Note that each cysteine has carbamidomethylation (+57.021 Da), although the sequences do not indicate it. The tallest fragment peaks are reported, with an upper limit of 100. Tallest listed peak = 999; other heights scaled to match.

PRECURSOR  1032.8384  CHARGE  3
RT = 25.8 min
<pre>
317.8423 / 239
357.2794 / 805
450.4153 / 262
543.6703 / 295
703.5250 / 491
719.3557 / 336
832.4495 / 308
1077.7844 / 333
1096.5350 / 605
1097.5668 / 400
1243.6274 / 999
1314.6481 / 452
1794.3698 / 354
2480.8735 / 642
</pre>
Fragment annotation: 719.3557 = y6+; 832.4495 = y7+; 1096.5350 = y9+; 1243.6274 = y10+; 1314.6481 = y11+
Leading candidate: SIAYGIAQSCFNQGATLAFTYLNESLEK
How sure: 60%

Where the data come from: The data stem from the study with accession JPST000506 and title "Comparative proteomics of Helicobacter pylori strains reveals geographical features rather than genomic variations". Digestion enzyme: trypsin.